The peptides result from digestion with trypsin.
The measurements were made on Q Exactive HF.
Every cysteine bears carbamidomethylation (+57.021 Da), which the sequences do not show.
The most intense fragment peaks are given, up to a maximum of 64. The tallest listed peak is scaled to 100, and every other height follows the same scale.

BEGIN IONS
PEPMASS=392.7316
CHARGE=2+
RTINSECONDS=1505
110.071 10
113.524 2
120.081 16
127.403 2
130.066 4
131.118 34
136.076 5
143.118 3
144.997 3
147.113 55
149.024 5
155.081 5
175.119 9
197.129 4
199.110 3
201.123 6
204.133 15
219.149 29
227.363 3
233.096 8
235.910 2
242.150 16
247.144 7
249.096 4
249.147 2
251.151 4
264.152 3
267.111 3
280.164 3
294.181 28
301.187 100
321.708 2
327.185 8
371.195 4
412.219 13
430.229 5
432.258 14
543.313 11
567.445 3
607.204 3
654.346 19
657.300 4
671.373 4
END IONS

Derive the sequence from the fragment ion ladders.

Precursor m/z = 392.7316, charge = 2+, neutral mass = 783.449 Da.

y series, reading in from the C-terminus, initial value water plus a proton (19.018):
y1 147.113: +128.095 = K
y2 204.133: +57.020 = G
y3 301.187: +97.054 = P
y5 543.313: +242.126 = a gap that may be E + L/I, or K + N (this step gives no order)
y6 671.373: +128.060 = Q
From the final y ion to the full peptide (MH+): 113.08 = L/I

Starting from a proton (1.007), the b series reads from the N-terminus:
b2 242.150: +241.143 = a gap that may be L/I + Q (this step gives no order)
b3 371.195: +129.045 = E

Across the two ladders, b 371.195 to the complement of y 301.187: 113.08 = L/I

The matched sequence, LQELPGK, has a theoretical mass of 783.449 Da. The masses do not tell L from I, so that choice is not read from the ladders.

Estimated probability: 0.98
Peak annotations: 147.113 -> y1; 155.081 -> int(PG); 204.133 -> y2; 242.150 -> b2; 301.187 -> y3; 327.185 -> y6-H2O(2+); 371.195 -> b3; 543.313 -> y5; 654.346 -> y6-NH3; 671.373 -> y6